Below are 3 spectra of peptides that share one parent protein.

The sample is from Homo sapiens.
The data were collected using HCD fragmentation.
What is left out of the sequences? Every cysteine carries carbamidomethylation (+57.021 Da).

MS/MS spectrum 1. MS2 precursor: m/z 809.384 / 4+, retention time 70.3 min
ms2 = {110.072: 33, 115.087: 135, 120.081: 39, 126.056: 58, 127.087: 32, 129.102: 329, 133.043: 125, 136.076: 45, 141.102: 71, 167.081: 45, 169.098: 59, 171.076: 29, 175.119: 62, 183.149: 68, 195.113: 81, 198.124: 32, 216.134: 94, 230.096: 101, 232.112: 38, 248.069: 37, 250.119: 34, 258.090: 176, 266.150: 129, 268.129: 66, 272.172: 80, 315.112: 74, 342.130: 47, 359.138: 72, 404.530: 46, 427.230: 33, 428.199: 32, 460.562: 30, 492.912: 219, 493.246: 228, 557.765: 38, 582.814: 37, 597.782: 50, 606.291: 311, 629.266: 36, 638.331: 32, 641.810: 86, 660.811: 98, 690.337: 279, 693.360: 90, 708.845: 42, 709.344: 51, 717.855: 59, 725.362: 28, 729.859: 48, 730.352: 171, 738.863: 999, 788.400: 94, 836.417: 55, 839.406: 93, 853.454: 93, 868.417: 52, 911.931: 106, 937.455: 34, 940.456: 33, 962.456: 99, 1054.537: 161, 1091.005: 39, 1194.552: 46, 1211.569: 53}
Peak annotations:
mz,ion
175.119,y1
272.172,y2
557.765,y9(2+)
1211.569,y10
606.291,y10(2+)
404.530,y10(3+)
641.810,y11(2+)
690.337,y12(2+)
460.562,y12(3+)
738.863,y13(2+)
492.912,y13(3+)
788.400,y14(2+)
868.417,y15(2+)
911.931,y16(2+)
962.456,y17(2+)
1091.005,y19(2+)
216.134,b2
853.454,b8
427.230,b8(2+)
1054.537,b10
937.455,y8-17
1194.552,y10-17
597.782,y10-17(2+)
729.859,y13-18(2+)
730.352,y13-17(2+)
198.124,b2-18
141.102,internal-PA-28
169.098,internal-PA
195.113,internal-PP
230.096,internal-PC-28
248.069,internal-SC
258.090,internal-PC
266.150,internal-PPA
315.112,internal-GPC
359.138,internal-PCT
428.199,internal-IGPC
638.331,internal-PIGPCL
133.043,imm. C(cam)
493.246,y13(3+) isotope
Assignment: SKPIGPCLSNPCTSCVPPAPCTPCAPRPR
Confidence: 99%

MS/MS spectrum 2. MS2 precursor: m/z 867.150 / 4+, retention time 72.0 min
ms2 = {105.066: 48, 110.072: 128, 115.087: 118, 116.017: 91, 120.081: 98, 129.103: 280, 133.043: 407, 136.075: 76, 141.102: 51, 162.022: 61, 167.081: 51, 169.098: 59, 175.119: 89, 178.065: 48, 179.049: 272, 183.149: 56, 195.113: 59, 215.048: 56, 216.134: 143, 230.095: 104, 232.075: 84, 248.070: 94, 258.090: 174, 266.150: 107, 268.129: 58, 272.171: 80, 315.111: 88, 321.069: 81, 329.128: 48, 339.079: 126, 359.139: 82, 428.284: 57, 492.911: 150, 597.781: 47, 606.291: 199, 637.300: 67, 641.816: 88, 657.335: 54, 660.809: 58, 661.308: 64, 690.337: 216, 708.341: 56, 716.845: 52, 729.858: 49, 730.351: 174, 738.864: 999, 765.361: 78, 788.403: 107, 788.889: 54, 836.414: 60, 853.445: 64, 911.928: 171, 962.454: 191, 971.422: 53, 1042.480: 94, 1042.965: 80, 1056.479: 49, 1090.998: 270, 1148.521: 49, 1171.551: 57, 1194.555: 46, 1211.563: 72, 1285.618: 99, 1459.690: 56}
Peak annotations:
mz,ion
175.119,y1
272.171,y2
853.445,y7
1211.563,y10
606.291,y10(2+)
641.816,y11(2+)
690.337,y12(2+)
738.864,y13(2+)
492.911,y13(3+)
788.403,y14(2+)
911.928,y16(2+)
962.454,y17(2+)
1042.480,y18(2+)
1090.998,y19(2+)
232.075,b2
657.335,b6
1171.551,b11
1285.618,b12
836.414,y7-17
1194.555,y10-17
597.781,y10-17(2+)
1459.690,y13-17
729.858,y13-18(2+)
730.351,y13-17(2+)
141.102,internal-PA-28
169.098,internal-PA
195.113,internal-PP
216.134,internal-SK
230.095,internal-PC-28
248.070,internal-CS
258.090,internal-PC
266.150,internal-PPA
315.111,internal-GPC
329.128,internal-APC
359.139,internal-PCT
133.043,imm. C(cam)
Assignment: ACSKPIGPCLSNPCTSCVPPAPCTPCAPRPR
Confidence: 99%

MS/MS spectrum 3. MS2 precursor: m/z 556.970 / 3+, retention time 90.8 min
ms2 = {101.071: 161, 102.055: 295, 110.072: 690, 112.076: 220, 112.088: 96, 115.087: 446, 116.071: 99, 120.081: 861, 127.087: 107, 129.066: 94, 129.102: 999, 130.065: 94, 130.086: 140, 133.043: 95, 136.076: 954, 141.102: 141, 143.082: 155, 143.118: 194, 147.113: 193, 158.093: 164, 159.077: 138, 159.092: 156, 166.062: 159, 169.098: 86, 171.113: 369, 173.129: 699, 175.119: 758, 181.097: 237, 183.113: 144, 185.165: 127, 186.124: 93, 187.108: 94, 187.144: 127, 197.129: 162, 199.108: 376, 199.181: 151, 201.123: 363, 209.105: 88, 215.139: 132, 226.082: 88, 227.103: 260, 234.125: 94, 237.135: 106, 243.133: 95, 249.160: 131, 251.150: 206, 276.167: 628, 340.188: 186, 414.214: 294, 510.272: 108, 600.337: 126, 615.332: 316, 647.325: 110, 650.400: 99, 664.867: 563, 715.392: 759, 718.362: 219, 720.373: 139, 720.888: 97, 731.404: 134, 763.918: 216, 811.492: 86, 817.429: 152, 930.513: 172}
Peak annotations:
mz,ion
175.119,y1
276.167,y2
731.404,y6
615.332,y10(2+)
664.867,y11(2+)
715.392,y12(2+)
763.918,y13(2+)
143.082,b2
158.093,y1-17
115.087,a2
102.055,imm. E
112.088,imm. R-17
Assignment: AAPTVDLNRVLNETR
Confidence: 99%

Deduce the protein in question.
Keratin, type I cuticular Ha1 (KRT31, Q15323).

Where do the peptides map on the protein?
AAPTVDLNRVLNETR (215-229), ACSKPIGPCLSNPCTSCVPPAPCTPCAPRPR (377-407), SKPIGPCLSNPCTSCVPPAPCTPCAPRPR (379-407).

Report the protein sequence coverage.
covered=46; length=416 residues; coverage=11%